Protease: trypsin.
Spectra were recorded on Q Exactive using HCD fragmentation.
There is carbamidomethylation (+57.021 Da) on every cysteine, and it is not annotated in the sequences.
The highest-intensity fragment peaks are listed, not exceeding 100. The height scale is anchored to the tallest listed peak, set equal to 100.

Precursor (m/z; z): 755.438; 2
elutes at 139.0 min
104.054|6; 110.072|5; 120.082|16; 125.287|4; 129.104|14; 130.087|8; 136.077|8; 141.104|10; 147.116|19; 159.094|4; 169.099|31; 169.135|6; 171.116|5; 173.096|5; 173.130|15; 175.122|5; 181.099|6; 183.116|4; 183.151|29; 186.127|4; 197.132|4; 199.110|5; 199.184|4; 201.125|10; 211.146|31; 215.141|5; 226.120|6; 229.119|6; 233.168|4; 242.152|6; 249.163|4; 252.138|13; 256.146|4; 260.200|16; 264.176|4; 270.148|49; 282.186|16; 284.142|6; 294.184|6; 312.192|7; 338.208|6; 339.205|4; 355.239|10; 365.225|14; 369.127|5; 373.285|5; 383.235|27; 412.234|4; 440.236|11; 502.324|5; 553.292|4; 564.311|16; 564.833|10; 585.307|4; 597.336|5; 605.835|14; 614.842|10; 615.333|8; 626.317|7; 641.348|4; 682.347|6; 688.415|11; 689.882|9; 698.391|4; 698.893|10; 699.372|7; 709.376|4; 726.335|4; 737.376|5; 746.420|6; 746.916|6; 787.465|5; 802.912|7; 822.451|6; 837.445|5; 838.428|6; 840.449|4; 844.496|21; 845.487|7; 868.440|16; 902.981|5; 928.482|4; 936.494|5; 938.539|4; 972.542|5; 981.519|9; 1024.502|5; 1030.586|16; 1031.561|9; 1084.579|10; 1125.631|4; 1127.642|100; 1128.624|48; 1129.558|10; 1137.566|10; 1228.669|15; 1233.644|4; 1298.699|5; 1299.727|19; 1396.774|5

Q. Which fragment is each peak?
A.
y1 +K: 147.12
y2 +I: 260.20
y3 +I: 373.29
y4 +E: 502.32
y5 +W: 688.42
y6 +V: 787.47
y7 +G: 844.50
y8 +W: 1030.59
y9 +P: 1127.64
y9^2+: 564.31
y10 +T: 1228.67
y10^2+: 614.84
y11 +A: 1299.73
y12 +P: 1396.77
y12^2+: 698.89
b2 +LP: 211.15
b3 +A: 282.19
b4 +T: 383.24
b8: 822.45
b10 +WE: 1137.57
y1-18: 129.10
y1-17: 130.09
y10-18^2+: 605.84
y11-18^2+: 641.35
y12-18^2+: 689.88
b3-18: 264.18
b4-18: 365.23
a2: 183.15
a4: 355.24
p-18^2+: 746.42
p-17^2+: 746.92
int PA-28: 141.10
int PA: 169.10
int TP-28: 171.12
int AT: 173.10
int TP-18: 181.10
int TP: 199.11
int PAT-18: 252.14
int PW-28: 256.15
int PAT: 270.15
int PW: 284.14
int PWGV: 440.24
int PWGVW: 626.32
W immonium: 159.09

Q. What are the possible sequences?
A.
  LPATPWGVWEIIK - confident

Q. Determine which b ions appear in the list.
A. b2, b3, b4, b8 and b10.

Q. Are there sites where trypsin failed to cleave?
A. It has none.

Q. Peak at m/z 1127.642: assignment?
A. m/z 1127.642 is assigned as y9, that is, the last 9 residues (PWGVWEIIK), charge 1+.

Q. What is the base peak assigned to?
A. m/z 1127.642, ion y9, the last 9 residues (PWGVWEIIK), charge 1+.